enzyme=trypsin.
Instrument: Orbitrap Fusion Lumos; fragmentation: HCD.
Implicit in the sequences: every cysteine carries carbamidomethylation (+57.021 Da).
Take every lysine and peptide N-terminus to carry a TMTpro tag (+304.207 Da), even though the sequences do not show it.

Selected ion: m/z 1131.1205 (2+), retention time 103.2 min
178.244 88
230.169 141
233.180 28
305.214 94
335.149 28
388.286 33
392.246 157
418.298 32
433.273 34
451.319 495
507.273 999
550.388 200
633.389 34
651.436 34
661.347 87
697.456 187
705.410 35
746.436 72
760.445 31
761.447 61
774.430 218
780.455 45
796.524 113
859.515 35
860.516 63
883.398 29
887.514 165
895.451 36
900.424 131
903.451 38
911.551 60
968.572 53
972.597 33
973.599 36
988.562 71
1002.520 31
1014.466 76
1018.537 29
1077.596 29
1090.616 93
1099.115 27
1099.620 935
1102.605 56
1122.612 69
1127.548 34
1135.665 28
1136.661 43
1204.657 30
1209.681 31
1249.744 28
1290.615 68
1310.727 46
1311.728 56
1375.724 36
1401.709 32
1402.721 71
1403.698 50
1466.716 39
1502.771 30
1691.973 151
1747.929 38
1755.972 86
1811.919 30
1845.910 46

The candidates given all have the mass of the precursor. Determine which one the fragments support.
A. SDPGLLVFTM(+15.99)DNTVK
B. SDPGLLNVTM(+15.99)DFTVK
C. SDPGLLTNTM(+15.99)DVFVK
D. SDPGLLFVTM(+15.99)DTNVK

C. Matched b and y ions by option: 8 for A, 8 for B, 12 for C and 7 for D.

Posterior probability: 99%
Interpreted peaks: 451.319 (y1+ +K); 550.388 (y2+ +V); 697.456 (y3+ +F); 796.524 (y4+ +V); 911.551 (y5+ +D); 392.246 (b1+ +S); 507.273 (b2+ +D); 661.347 (b4+ +PG); 774.430 (b5+ +L); 887.514 (b6+ +L); 988.562 (b7+ +T); 1102.605 (b8+ +N); 1209.681 (y8-CH4SO+); 1310.727 (y9-CH4SO+); 1401.709 (b11-CH4SO+); 746.436 (a5+); 859.515 (a6+); 1099.115 (precursor-CH4SO++); 1122.612 (precursor-NH3++); 305.214 (cleaved tag); 1311.728 (y9-CH4SO+ isotope)
Probably mixed in: ITNQVIYLNPPIEECR, 2+, precursor 1132.11. Ions: 335.149 (y2+); 633.389 (b3+); 761.447 (b4+); 860.516 (b5+); 900.424 (y7+); 973.599 (b6+); 1014.466 (y8+); 1127.548 (y9+); 1136.661 (b7+); 1249.744 (b8+); 1290.615 (y10+); 1403.698 (y11+); 1502.771 (y12+); 1845.910 (y15+)